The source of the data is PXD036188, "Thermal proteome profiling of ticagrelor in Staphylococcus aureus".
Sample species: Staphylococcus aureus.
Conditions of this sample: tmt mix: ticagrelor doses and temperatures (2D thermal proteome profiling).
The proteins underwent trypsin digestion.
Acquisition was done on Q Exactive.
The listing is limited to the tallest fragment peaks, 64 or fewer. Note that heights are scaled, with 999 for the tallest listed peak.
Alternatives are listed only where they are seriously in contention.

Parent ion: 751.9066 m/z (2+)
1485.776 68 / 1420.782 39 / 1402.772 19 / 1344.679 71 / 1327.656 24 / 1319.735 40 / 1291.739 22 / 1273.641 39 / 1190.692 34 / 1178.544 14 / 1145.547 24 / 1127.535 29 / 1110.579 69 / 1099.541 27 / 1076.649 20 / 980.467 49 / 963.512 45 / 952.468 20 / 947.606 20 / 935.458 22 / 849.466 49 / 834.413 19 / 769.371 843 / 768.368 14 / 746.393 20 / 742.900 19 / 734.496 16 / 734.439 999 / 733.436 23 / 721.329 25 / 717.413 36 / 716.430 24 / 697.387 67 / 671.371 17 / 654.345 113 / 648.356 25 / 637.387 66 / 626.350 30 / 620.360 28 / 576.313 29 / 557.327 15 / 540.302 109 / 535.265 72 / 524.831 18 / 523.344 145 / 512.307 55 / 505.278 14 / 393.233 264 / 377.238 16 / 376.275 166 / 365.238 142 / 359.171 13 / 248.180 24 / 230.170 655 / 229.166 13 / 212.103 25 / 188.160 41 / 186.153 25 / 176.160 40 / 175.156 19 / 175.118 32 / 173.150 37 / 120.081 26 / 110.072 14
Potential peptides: {"(tmt)-YFNDPNFK(tmt)": "very strong, 99%"}
Mods: a TMT 6/10/11-plex tag on the N-terminus and a TMT 6/10/11-plex tag on K8
Precursor error: +1.0 ppm
Neutral mass: 1501.799 Da
Order not fixed by the main ion series: none
Peak identities: 120.081 (immonium F), 212.103 (int. PN), 230.170 (whole tag), 359.171 (int. PNF), 365.238 (a1), 376.275 (y1), 393.233 (b1), 512.307 (a2), 523.344 (y2), 540.302 (b2), 620.360 (y3-NH3), 626.350 (a3), 637.387 (y3), 654.345 (b3), 716.430 (y4-H2O), 717.413 (y4-NH3), 734.439 (y4), 742.900 (precursor-H2O^2), 769.371 (b4), 849.466 (y5), 952.468 (a6), 963.512 (y6), 980.467 (b6), 1099.541 (a7), 1110.579 (y7), 1127.535 (b7)